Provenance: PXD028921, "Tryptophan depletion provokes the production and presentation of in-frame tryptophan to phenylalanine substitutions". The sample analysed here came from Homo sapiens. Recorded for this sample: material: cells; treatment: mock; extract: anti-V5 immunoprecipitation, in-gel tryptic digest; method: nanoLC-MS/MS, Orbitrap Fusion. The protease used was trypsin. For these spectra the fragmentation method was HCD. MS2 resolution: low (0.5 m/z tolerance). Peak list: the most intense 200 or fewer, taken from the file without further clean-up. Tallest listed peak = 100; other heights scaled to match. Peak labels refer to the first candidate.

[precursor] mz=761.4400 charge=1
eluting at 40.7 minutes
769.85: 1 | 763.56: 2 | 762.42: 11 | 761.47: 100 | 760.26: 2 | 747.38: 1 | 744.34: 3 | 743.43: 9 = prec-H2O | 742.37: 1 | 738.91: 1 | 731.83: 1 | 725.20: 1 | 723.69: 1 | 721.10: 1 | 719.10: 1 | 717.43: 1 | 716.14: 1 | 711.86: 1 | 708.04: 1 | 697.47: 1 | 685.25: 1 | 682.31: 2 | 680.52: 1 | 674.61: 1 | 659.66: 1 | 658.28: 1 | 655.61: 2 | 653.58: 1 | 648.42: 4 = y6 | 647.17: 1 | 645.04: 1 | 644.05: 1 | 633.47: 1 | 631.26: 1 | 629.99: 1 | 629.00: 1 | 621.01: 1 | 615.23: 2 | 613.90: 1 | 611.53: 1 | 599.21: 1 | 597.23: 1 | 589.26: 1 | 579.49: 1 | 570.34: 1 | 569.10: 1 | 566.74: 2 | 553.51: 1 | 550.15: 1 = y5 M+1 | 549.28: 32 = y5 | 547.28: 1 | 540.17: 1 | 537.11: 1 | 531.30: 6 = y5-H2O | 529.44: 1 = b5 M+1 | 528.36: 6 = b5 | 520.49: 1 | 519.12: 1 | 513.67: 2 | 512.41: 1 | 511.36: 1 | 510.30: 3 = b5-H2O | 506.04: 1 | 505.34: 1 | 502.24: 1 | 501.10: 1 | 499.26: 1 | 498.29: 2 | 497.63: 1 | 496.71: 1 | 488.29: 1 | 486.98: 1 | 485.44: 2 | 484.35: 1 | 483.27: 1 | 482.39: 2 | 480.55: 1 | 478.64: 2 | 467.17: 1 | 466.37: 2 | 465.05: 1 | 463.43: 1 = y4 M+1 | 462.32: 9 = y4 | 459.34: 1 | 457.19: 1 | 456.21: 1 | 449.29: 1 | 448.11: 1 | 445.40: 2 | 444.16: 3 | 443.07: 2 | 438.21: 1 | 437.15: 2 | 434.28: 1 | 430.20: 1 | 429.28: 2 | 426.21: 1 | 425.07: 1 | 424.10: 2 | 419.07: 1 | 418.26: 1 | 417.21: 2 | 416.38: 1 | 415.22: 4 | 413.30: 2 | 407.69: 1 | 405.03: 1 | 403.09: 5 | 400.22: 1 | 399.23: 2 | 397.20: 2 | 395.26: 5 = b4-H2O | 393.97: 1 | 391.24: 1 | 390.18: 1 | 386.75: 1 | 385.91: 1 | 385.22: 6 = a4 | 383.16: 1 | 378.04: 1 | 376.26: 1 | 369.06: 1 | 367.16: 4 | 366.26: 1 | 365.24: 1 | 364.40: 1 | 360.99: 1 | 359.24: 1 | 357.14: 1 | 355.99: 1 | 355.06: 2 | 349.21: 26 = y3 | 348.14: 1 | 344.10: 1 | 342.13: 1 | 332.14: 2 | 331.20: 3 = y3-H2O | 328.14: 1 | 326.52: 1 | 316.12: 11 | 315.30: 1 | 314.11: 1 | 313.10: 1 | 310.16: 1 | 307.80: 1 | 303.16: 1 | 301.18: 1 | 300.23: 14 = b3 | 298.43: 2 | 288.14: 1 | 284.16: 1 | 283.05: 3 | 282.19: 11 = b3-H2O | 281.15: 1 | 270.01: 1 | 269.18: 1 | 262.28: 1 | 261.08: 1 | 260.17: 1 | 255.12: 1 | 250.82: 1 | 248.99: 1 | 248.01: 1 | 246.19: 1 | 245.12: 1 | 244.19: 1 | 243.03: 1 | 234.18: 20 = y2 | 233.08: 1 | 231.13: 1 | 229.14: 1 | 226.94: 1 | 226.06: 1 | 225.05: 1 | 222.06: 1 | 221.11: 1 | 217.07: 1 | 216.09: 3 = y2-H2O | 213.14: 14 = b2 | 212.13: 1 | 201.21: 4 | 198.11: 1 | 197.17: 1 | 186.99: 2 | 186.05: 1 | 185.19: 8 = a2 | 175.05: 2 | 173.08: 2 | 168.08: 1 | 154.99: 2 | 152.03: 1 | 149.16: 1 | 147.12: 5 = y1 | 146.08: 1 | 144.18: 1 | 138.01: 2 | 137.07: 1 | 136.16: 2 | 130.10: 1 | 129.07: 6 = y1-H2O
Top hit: LVSIDSK
ID confidence: 99%
Modifications: none
Elemental formula: C33H60N8O12
Calculated monoisotopic mass: 760.4331 Da
Error: -0.5 ppm
Explained intensity: 36%
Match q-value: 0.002
Measured neutral mass: 760.433 Da
Stretches of unproven order: none